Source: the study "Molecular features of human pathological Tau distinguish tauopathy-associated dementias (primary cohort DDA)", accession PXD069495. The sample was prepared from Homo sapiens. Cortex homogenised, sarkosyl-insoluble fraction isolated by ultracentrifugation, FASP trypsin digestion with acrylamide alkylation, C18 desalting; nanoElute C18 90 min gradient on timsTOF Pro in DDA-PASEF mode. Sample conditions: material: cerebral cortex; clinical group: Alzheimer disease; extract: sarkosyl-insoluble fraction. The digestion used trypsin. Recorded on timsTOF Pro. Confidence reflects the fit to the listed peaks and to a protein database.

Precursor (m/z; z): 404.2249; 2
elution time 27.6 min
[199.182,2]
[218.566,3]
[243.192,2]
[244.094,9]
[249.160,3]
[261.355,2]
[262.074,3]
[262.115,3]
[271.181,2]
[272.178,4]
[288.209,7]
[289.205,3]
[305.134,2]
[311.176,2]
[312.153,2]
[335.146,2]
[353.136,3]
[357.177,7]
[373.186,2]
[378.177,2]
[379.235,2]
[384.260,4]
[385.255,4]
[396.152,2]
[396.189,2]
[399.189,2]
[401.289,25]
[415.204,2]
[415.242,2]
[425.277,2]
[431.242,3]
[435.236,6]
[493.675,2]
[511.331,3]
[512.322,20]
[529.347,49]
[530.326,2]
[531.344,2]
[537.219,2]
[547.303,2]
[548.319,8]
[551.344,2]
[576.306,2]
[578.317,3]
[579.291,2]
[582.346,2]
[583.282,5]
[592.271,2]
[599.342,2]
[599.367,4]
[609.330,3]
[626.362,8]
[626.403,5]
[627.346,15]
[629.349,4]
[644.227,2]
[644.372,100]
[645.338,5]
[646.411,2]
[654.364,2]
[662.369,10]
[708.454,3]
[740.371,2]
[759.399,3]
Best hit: YDILAGR, 80%
Observed mass: 806.435 Da
Assignments:
y5-NH3 512.322
y5 529.347
b5 576.306
y6-H2O 626.362
y6-NH3 627.346
y6 644.372